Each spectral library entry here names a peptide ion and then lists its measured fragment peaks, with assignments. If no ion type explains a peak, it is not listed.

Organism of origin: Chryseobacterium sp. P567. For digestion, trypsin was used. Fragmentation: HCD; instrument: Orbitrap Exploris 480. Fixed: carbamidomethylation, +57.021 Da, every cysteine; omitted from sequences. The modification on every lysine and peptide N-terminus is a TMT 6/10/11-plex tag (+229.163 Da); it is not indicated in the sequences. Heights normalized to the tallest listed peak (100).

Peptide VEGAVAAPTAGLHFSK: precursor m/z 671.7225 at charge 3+
110.071[87] = Imm-H
171.113[9] = internal AV
181.097[11] = internal PT-H2O
199.108[6] = internal PT
223.155[3] = y2-H2O++
230.170[21] = whole tag
251.150[4] = internal LH
252.134[9] = internal APT-H2O
257.140[9] = internal HF-CO
270.145[5] = internal APT
285.135[9] = internal HF
301.243[8] = a1
308.171[5] = internal GLH
327.166[15] = internal PTAG
329.239[11] = b1
365.216[3] = y4-H2O++
374.221[48] = y4++
376.276[18] = y1
430.763[4] = y5++
440.251[3] = internal PTAGL
458.281[10] = b2
459.275[7] = y6++
463.308[72] = y2
494.793[7] = y7++
515.304[5] = b3
558.345[6] = a4
584.835[3] = y9-H2O++
585.338[3] = y9-H2O++ iso1
586.340[37] = b4
593.842[16] = y9++
610.376[99] = y3
620.356[2] = y10-H2O++
629.362[3] = y10++
629.863[3] = y10++ iso1
657.414[6] = a5
665.719[5] = p-H2O+++
685.408[52] = b5
702.395[7] = b13++
747.434[46] = y4
756.445[69] = b6
799.487[4] = a7
827.481[100] = b7
860.517[6] = y5
917.540[16] = y6
988.575[8] = y7
1025.581[5] = b9
1089.623[5] = y8
1096.622[4] = b10
1153.640[19] = b11
1186.677[17] = y9
1238.726[3] = a12
1266.725[16] = b12
ID confidence: 99%